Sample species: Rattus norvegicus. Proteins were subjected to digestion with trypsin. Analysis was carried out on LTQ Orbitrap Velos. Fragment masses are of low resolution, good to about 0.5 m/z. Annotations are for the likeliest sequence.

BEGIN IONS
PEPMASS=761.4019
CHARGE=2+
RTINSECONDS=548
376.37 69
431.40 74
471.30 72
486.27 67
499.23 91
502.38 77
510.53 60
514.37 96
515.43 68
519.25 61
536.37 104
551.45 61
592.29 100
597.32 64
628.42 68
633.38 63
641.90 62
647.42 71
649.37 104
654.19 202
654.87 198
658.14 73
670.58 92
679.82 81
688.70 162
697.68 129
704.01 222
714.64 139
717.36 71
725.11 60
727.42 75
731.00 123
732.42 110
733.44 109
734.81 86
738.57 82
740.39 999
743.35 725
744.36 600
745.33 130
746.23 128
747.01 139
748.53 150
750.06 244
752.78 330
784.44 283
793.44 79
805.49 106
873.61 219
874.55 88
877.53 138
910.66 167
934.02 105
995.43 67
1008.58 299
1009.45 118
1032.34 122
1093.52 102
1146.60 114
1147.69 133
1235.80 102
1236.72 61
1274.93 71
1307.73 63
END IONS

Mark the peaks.
ion	m/z
y3	376.37
y6	649.37
y7	748.53
y8	877.53
y9	1008.58
y11	1235.80
y12++	654.19
b5	514.37
b8	873.61
b11	1146.60
b6-NH3	628.42
a5	486.27
precursor-H2O++	752.78
b8 iso1	874.55
y9 iso1	1009.45
y11 iso1	1236.72

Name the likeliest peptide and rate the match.
SKANLMEVSADKTK [secure]

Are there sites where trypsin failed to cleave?
Yes; the enzyme missed 2, after K2 and K12.

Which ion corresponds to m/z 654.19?
m/z 654.19 corresponds to y12++, i.e. the last 12 residues (ANLMEVSADKTK), charge 2+.

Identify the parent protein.
Lupus La protein homolog (Ssb, P38656), residues 75 to 88.

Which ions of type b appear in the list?
b5, b8 and b11.